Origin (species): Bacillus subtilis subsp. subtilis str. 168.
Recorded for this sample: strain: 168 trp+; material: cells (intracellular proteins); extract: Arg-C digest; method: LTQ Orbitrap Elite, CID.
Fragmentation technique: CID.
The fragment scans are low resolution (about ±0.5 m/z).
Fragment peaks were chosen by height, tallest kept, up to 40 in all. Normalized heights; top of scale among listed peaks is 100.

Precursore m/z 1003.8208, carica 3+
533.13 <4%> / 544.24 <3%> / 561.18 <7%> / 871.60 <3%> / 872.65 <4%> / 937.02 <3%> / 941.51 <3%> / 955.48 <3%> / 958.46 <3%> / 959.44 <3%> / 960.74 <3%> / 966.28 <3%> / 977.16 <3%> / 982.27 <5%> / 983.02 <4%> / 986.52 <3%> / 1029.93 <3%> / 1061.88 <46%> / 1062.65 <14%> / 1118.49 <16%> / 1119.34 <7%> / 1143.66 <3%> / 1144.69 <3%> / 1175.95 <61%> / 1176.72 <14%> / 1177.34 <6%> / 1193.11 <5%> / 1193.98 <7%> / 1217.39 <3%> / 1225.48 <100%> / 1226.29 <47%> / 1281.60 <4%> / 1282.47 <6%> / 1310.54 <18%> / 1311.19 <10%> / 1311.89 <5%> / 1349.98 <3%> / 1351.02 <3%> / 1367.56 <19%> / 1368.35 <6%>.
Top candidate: M[Oxidation]ENGIVDLPATLAEALEEFKSNEVM[Oxidation]VK, 90%
PTMs: oxidation on M1 and oxidation on M25; Share of listed intensity explained: 59%; Bonds covered: 7 of 26; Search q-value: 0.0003; Taxon: Bacillus subtilis; Precursor neutral mass: 3008.441 Da; Order not shown by the fragments: M1-E2, P9-K27
Peak identities:
1225.48 → y22^2+
1175.95 → y21^2+
1061.88 → y19^2+
1367.56 → y25^2+
1310.54 → y24^2+
1118.49 → y20^2+
561.18 → b5
1281.60 → y23^2+
544.24 → b5-NH3